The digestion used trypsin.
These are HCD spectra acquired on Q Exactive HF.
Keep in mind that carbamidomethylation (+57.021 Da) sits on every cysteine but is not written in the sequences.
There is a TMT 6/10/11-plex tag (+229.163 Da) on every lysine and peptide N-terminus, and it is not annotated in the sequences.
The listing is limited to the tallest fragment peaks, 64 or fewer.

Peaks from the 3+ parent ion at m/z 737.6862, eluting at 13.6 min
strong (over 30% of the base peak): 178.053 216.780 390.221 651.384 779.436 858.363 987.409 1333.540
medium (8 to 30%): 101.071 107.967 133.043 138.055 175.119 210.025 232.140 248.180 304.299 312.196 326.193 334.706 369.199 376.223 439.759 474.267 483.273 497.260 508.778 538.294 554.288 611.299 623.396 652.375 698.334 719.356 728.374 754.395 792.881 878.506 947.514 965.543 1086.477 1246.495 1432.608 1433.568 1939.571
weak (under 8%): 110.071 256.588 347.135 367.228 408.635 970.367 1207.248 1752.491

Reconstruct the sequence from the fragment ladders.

For the precursor at m/z 737.6862 in charge state 3+, the neutral mass is 2210.037 Da.

y-ion series, C-terminus onward, starting at 19.018 (water plus a proton):
y1 175.119: +156.101 = R
y2 232.140: +57.021 = G
y3 369.199: +137.059 = H
y4 497.260: +128.061 = Q
y5 611.299: +114.039 = N
y6 698.334: +87.035 = S
y7 858.363: +160.029 = C(+57.02)
y8 987.409: +129.046 = E
y9 1086.477: +99.068 = V
y10 1246.495: +160.018 = C(+57.02)
y11 1333.540: +87.045 = S
y12 1432.608: +99.068 = V
Interval from the last y ion to the full peptide (MH+): 778.44 = a gap, not read here

b ladder as read from the N-terminus, with a proton (1.007) as the base:
b1 367.228: +366.221 = H with the terminal +229.16
b3 538.294: +171.066 = tentatively G + N, order unknown
b4 651.384: +113.090 = L/I
b5 779.436: +128.052 = Q
b6 878.506: +99.070 = V
b7 965.543: +87.037 = S

Together the steps give H[171.066]LQVSCVECSNQHGR, with each open stretch written as its mass. L is written for L/I.

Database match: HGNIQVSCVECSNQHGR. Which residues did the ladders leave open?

171.066 = GN (calculated 171.064)
The whole peptide comes to 2210.027 Da, against 2210.037 measured.

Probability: 99%
Annotated peaks:
- 101.07: imm. Q
- 110.07: imm. H
- 133.04: imm. C(cam)
- 175.12: y1
- 232.14: y2
- 326.19: b4++
- 367.23: b1
- 369.20: y3
- 390.22: b5++
- 439.76: b6++
- 474.27: b7-H2O++
- 483.27: b7++
- 497.26: y4
- 538.29: b3
- 554.29: b8-H2O++
- 611.30: y5
- 651.38: b4
- 698.33: y6
- 779.44: b5
- 858.36: y7
- 878.51: b6
- 965.54: b7
- 987.41: y8
- 1086.48: y9
- 1246.50: y10
- 1333.54: y11
- 1432.61: y12